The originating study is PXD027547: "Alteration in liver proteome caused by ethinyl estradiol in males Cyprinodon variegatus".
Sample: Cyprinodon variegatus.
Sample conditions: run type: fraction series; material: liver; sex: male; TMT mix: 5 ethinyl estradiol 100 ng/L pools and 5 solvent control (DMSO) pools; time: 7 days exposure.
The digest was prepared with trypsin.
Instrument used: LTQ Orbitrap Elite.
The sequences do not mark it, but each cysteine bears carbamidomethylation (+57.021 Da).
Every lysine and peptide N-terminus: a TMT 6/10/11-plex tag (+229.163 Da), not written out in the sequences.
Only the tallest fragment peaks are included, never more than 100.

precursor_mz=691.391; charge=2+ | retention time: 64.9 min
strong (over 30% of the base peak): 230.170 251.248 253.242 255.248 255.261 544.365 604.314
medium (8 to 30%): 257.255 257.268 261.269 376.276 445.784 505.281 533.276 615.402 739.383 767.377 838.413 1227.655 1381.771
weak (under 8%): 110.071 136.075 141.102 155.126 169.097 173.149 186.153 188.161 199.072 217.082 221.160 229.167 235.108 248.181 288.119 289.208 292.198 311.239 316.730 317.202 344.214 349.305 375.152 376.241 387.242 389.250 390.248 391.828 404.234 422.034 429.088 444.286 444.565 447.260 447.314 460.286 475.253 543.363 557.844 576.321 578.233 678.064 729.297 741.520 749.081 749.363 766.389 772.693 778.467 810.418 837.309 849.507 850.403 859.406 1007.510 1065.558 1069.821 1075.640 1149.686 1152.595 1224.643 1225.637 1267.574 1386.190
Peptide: SSEAYAPAK
Probability: 0.99
Elemental formula: C56[13C]8H102N12[15N]2O19
Calculated mass: 1380.7655 Da
Explained intensity: 42%
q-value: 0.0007
Organism: Cyprinodon variegatus
Peptide ends: one end was not made by the enzyme
Order not shown by the fragments: none
Matched peaks:
376.276,y1
447.314,y2
544.365,y3
615.402,y4
778.467,y5
849.507,y6
317.202,b1
404.234,b2
533.276,b3
604.314,b4
767.377,b5
838.413,b6
749.363,b5-H2O
289.208,a1
376.241,a2
505.281,a3
576.321,a4
739.383,a5
810.418,a6
1381.771,precursor
288.119,int SEA
136.075,imm Y
230.170,tag ion